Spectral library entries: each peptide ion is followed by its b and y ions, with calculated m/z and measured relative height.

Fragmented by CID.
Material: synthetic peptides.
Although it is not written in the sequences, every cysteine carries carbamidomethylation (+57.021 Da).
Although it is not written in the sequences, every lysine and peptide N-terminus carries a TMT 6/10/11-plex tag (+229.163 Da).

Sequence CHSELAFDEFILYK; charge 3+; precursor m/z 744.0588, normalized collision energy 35
376.276 21 y1
428.713 1 b5 2+
464.231 4 b6 2+
521.313 2 y6 2+
527.260 1 b2
537.766 1 b7 2+
539.339 55 y2
595.279 12 b8 2+
614.292 1 b3
652.423 35 y3
659.800 29 b9 2+
687.879 3 y9 2+
733.335 24 b10 2+
765.507 11 y4
789.877 93 b11 2+
846.419 100 b12 2+
856.418 1 b5
912.576 3 y5
927.950 39 b13 2+
1041.618 2 y6
1074.524 2 b7

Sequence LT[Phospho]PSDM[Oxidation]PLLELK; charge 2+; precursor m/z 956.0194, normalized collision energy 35
343.254 4 b1
376.276 7 y1
489.360 8 y2
524.268 28 b2
618.402 7 y3
708.353 2 b4
731.486 3 y4
784.896 1 y11 2+
823.380 37 b5
844.570 2 y5
941.623 13 y6
970.415 3 b6
1088.659 34 y7
1180.552 2 b8
1203.686 3 y8
1290.718 1 y9
1293.636 3 b9
1387.770 100 y10
1422.679 2 b10
1535.763 2 b11

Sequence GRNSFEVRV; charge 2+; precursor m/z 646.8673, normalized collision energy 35
274.187 25 y2
373.256 71 y3
443.293 5 b2
460.743 8 b6 2+
502.298 2 y4
503.775 2 y8 2+
510.277 6 b7 2+
557.336 5 b3
588.328 100 b8 2+
736.399 5 y6
791.436 5 b5
850.442 6 y7
920.479 93 b6
1019.547 3 b7

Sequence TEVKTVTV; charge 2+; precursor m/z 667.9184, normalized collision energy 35
331.218 3 b1
458.797 17 b4 2+
460.260 14 b2
509.321 37 b5 2+
559.329 100 b3
609.379 33 b7 2+
776.508 8 y5
875.576 11 y6
916.587 1 b4
1004.619 7 y7

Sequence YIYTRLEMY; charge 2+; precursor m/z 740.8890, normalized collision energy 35
313.122 4 y2
393.234 25 b1
442.164 3 y3
463.768 19 b5 2+
506.318 19 b2
520.311 8 b6 2+
555.248 5 y4
584.832 100 b7 2+
650.352 66 b8 2+
669.381 18 b3
711.349 6 y5
770.429 8 b4
812.397 9 y6
926.530 3 b5
975.460 27 y7
1039.614 1 b6
1088.544 32 y8
1168.656 4 b7

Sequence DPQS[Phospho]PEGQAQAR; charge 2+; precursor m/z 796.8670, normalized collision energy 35
345.197 52 b1
374.215 3 y3
442.250 5 b2
445.252 8 y4
512.216 2 y9 2+
570.308 9 b3
573.310 4 y5
576.246 3 y10 2+
624.772 5 y11 2+
630.332 26 y6
737.307 7 b4
759.374 13 y7
856.427 100 y8
963.402 10 b6
1020.424 4 b7
1023.426 5 y9
1148.482 4 b8
1151.484 18 y10
1219.519 1 b9
1248.537 41 y11
1347.578 2 b10
1418.615 4 b11

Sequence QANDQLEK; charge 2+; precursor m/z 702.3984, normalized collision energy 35
358.229 17 b1
376.276 31 y1
429.266 7 b2
488.269 3 y6 2+
505.318 14 y2
523.788 2 y7 2+
543.309 5 b3
618.402 7 y3
658.336 100 b4
746.461 53 y4
786.394 7 b5
861.488 7 y5
899.478 7 b6
975.531 16 y6
1028.521 31 b7
1046.568 34 y7

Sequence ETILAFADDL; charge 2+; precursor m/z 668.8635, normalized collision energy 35
247.129 8 y2
359.213 1 b1
362.156 6 y3
433.193 45 y4
460.260 3 b2
573.345 39 b3
580.261 52 y5
651.298 64 y6
686.429 35 b4
757.466 92 b5
764.383 23 y7
904.534 100 b6
975.571 20 b7
1090.598 8 b8
1205.625 9 b9